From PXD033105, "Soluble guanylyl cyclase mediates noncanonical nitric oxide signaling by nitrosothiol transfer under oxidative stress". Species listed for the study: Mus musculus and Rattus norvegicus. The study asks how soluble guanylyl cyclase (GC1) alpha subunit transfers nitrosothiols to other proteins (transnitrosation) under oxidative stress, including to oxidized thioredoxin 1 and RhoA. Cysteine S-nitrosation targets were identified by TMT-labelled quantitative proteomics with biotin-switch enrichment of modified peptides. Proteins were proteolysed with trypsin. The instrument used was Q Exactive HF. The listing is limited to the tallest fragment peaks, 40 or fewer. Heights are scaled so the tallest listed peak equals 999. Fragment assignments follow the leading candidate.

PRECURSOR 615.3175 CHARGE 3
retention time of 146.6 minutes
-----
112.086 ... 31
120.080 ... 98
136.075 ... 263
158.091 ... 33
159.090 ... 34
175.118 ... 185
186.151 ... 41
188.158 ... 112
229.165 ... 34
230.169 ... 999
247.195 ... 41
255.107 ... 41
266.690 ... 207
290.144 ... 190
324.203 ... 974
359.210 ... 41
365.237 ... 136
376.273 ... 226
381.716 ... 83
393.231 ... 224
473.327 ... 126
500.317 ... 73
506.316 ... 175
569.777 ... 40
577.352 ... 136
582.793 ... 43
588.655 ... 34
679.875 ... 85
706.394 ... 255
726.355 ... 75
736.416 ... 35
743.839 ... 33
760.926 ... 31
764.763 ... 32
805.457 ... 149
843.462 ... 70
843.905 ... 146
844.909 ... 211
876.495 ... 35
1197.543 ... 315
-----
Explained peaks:
* 112.086 = imm R-NH3
* 136.075 = imm Y
* 230.169 = whole tag
* 266.690 = y2++
* 324.203 = y3++
* 365.237 = a1
* 376.273 = y1
* 381.716 = y4++
* 393.231 = b1
* 506.316 = b2
* 569.777 = y8++
* 577.352 = b3
* 706.394 = b4
* 726.355 = y11++
* 805.457 = b5
* 876.495 = b6
* 1197.543 = b9
Best hit: (tmt)-YLAEVAC(mmts)GDDRK(tmt) (very strong, 99%)
Mods: a TMT 6/10/11-plex tag on the N-terminus, methylthio (MMTS) blocking on C7 and a TMT 6/10/11-plex tag on K12; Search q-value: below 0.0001; Measured neutral mass: 1842.931 Da; Order taken from the database: C7-G8